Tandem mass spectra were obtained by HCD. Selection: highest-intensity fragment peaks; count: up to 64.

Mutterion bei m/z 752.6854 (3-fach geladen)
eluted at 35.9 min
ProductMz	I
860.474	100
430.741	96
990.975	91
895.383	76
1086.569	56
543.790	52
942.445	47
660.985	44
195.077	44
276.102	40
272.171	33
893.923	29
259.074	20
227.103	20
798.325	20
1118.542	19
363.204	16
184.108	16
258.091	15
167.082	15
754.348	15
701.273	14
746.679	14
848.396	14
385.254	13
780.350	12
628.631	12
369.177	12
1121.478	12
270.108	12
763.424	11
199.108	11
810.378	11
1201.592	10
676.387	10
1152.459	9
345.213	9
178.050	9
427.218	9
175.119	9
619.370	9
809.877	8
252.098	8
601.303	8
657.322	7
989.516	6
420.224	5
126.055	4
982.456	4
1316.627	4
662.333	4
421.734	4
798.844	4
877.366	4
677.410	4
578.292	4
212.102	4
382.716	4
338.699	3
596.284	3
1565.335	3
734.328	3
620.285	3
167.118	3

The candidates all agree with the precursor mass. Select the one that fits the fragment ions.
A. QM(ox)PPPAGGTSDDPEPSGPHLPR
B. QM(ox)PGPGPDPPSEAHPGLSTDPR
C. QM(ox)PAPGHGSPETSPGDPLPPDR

Option A: QM(ox)PPPAGGTSDDPEPSGPHLPR.

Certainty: 0.99
Annotation: 860.474 y8+ | 430.741 y8++ | 990.975 y20++ | 1086.569 y10+ | 543.790 y10++ | 942.445 y19++ | 660.985 y20+++ | 276.102 b2+ | 272.171 y2+ | 893.923 y18++ | 259.074 b2-NH3+ | 227.103 int. PE | 363.204 int. PPPA | 258.091 b2-H2O+ | 746.679 p-H2O+++ | 385.254 y3+ | 628.631 y19+++ | 763.424 y7+ | 199.108 int. PE-CO | 810.378 y16++ 13C | 1201.592 y11+ | 676.387 y6+ | 1152.459 b12-H2O+ | 175.119 y1+ | 619.370 y5+ | 809.877 y16++ | 601.303 y11++ | 989.516 y9+ | 420.224 int. PPPAG | 982.456 y20-NH3++ | 1316.627 y12+ | 421.734 y8-H2O++ | 212.102 b2-CH4SO+ | 338.699 y6++ | 734.328 b8-H2O+ | 620.285 b6-H2O+